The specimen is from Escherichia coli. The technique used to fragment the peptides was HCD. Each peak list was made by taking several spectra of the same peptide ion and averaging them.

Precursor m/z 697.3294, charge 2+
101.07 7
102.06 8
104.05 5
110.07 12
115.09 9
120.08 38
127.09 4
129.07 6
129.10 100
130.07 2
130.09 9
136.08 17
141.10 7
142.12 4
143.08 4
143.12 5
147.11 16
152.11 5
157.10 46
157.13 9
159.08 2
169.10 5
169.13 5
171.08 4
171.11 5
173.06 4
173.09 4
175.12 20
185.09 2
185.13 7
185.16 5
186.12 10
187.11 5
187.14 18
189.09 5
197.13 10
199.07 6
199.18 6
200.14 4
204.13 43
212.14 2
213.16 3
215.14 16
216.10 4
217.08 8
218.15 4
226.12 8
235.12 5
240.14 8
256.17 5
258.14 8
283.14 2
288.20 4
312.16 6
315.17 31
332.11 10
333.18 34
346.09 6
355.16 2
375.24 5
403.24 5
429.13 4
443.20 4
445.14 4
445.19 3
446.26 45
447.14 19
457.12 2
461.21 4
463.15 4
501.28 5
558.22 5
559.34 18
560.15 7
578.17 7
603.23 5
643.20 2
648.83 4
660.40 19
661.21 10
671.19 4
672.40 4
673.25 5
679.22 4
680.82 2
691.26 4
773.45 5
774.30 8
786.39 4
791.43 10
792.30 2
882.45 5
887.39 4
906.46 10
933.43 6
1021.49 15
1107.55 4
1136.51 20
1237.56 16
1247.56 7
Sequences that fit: {"(carb)-LTDDDMTIIEGK": "confident"}
PTMs: carbamylation on the N-terminus
Elemental formula: C57H96N14O24S
Explained intensity: 61%
Bond coverage: 11 of 11
Fragment annotation:
imm(E)	102.06
imm(M)	104.05
a1	129.10
y1-NH3	130.09
y1	147.11
b1	157.10
y2-H2O	186.12
y2-NH3	187.11
internal TI-CO	187.14
internal TD-CO	189.09
internal TI-H2O	197.13
internal TD-H2O	199.07
y2	204.13
internal TI	215.14
internal TD	217.08
b2-H2O	240.14
b2	258.14
y3-H2O	315.17
internal TDD	332.11
y3	333.18
internal DDD	346.09
b3-H2O	355.16
y4	446.26
internal TDDD	447.14
internal DMTI	461.21
internal DDMT	463.15
y5	559.34
b5	603.23
y6	660.40
y7	791.43
y8	906.46
y9	1021.49
y10	1136.51
y11	1237.56